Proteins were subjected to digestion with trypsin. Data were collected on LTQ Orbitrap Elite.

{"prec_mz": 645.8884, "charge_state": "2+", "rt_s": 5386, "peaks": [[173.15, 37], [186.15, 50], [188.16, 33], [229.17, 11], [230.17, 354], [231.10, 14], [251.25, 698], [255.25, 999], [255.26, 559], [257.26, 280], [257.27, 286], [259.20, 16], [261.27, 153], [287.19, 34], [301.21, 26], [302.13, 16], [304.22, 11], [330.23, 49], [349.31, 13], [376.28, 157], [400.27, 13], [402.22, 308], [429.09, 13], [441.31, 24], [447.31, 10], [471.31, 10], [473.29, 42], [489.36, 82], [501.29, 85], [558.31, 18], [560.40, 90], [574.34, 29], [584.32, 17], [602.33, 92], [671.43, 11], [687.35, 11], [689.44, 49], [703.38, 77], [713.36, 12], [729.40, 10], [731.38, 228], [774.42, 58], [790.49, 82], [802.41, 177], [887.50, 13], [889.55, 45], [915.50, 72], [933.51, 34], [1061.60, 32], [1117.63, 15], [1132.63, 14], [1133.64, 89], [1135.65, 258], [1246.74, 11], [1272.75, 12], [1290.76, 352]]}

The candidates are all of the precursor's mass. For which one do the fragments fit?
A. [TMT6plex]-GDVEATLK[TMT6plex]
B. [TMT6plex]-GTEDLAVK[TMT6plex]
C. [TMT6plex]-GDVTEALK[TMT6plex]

Answer C: [TMT6plex]-GDVTEALK[TMT6plex].

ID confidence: very high
Annotated peaks: 230.17: cleaved tag, 259.20: a(1), 287.19: b(1), 302.13: internal-TEA, 376.28: y(1), 402.22: b(2), 473.29: a(3), 489.36: y(2), 501.29: b(3), 560.40: y(3), 574.34: a(4), 584.32: b(4)-H2O, 602.33: b(4), 671.43: y(4)-H2O, 689.44: y(4), 703.38: a(5), 713.36: b(5)-H2O, 731.38: b(5), 774.42: a(6), 790.49: y(5), 802.41: b(6), 887.50: a(7), 889.55: y(6), 915.50: b(7), 1290.76: p